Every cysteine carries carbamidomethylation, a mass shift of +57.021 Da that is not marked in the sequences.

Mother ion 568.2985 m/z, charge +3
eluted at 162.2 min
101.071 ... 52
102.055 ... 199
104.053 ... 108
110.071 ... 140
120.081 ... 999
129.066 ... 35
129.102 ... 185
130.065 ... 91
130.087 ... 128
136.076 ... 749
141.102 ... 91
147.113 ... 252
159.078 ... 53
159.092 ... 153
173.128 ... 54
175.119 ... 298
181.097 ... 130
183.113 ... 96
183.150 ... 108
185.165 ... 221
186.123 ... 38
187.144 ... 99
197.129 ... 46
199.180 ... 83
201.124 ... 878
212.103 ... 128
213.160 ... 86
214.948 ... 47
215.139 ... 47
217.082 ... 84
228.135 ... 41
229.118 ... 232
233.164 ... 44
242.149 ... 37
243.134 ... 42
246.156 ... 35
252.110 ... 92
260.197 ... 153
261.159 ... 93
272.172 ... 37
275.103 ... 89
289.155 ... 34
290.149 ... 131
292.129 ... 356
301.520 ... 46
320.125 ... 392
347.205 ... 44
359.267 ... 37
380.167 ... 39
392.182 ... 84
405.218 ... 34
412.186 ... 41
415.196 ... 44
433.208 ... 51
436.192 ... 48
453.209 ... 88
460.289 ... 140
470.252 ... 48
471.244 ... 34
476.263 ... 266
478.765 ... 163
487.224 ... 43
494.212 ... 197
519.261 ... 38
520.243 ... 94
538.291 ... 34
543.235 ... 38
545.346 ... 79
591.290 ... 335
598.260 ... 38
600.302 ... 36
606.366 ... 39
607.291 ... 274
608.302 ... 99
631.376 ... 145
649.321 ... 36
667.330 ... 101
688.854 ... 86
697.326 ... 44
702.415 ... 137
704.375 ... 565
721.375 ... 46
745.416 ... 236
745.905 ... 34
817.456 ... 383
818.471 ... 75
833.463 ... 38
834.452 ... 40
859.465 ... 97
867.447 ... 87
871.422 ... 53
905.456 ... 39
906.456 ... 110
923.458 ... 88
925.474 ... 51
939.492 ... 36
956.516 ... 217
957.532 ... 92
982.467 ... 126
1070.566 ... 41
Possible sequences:
1. DLYQLNPNAEWVIK, near certain, 99%
Elemental formula: C79H119N19O23 | Error: +0.6 ppm | Backbone bonds with an ion: 11 of 13 | Order not shown by the fragments: D1-L2, A9-E10
What each peak is: a2 at 201.124, immonium Y at 136.076, y1 at 147.113, y6 at 745.416, b2 at 229.118, y8 at 956.516, immonium E at 102.055, y1-H2O at 129.102, y8++ at 478.765, y2 at 260.197, immonium W at 159.092, y1-NH3 at 130.087, y7 at 859.465, b4 at 520.243, b3 at 392.182, y4 at 545.346, immonium Q at 101.071, y8-NH3++ at 470.252, int(EWV) at 415.196, y9 at 1070.566, int(PNAE) at 412.186, int(PNAEW) at 598.260, int(YQLN) at 519.261, y3 at 359.267, y8-NH3 at 939.492

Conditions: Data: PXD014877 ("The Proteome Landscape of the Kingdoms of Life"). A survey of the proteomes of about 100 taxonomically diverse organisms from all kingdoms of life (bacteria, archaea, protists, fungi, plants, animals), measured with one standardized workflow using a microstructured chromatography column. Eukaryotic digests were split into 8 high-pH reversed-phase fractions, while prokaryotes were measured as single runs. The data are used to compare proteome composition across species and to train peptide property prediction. Recorded for this sample: organism: Gallus gallus; fraction: high-pH fraction 7. Protease: trypsin. The measurements used Q Exactive as the mass spectrometer and HCD for fragmentation.